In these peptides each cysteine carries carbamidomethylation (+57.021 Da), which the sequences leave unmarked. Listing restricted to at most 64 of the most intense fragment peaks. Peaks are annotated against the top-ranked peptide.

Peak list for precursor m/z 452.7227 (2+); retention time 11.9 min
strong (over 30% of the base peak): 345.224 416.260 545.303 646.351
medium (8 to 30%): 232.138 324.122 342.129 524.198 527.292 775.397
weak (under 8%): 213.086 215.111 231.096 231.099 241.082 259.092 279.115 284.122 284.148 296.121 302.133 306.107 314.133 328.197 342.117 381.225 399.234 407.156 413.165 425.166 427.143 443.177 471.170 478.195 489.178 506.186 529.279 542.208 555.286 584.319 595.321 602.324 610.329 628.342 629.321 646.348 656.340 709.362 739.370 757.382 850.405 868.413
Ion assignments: y2 = 232.14 | y3 = 345.22 | y4 = 416.26 | y5 = 545.30 | y6 = 646.35 | y7 = 775.40 | b2 = 259.09 | b4 = 489.18 | y2-NH3 = 215.11 | y3-NH3 = 328.20 | y4-NH3 = 399.23 | y5-H2O = 527.29 | y6-H2O = 628.34 | y6-NH3 = 629.32 | y7-H2O = 757.38 | b2-H2O = 241.08 | b3-H2O = 342.13 | b4-H2O = 471.17 | b5-H2O = 542.21 | a2 = 231.10 | int ET-H2O = 213.09 | int ET = 231.10 | int TEA-H2O = 284.12 | int TEA = 302.13
Peptide candidates:
- EETEAIGR, secure, 99%
Modifications: none | Elemental formula: C36H61N11O16 | Precursor error: +1.2 ppm | Bonds covered: 6 of 7 | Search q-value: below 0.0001 | Organism: Caulobacter vibrioides | Residues whose order the peaks leave open: G7-R8

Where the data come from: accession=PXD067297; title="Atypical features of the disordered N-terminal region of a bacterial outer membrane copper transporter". Taxonomy: Caulobacter vibrioides NA1000. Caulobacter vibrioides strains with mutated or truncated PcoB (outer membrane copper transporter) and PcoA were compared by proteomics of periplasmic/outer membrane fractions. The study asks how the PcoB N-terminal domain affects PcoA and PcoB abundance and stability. Sample conditions: strain: NA1000; medium: PYE. Proteins were cut into peptides with trypsin. What were the spectra measured on? timsTOF Pro.